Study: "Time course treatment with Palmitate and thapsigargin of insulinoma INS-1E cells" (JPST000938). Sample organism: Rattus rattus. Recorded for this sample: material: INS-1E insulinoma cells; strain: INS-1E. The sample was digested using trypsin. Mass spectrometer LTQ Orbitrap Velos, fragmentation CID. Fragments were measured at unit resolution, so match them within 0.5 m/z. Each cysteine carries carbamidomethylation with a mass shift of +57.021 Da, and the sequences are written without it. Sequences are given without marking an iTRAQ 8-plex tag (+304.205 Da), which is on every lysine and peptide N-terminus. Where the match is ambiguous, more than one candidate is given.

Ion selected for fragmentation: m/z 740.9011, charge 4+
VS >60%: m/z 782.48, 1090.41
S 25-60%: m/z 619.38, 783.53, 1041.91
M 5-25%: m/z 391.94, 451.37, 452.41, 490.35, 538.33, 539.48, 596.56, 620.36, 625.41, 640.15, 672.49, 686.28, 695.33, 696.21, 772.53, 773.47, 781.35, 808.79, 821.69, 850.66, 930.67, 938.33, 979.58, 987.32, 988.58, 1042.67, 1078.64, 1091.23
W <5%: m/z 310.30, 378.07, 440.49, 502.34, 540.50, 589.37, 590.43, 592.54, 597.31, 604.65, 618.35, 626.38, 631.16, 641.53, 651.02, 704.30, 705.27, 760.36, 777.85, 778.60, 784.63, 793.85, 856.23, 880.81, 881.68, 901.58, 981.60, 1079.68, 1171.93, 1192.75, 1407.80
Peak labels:
y(1) 451.37
y(2) 538.33
y(3) 625.41
y(4) 772.53
y(5) 901.58
y(6) 988.58
y(16) 2+ 1041.91
y(17) 2+ 1090.41
y(18) 2+ 1171.93
b(2) 490.35
b(3) 619.38
b(4) 782.48
b(14) 2+ 930.67
y(1) iso1 452.41
y(2) iso1 539.48
b(3) iso1 620.36
y(3) iso1 626.38
y(4) iso1 773.47
b(4) iso1 783.53
Possible identities:
  GQEYPPPNLAFLEVLSEFSSK (99%)
Monoisotopic mass: 2959.5792 Da
Mass error: -1.3 ppm
Matched intensity: 63%
Bonds covered: 11 of 20
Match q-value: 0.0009
Source protein: Cohesin subunit SA (Stag1, A0A8I6ADB5)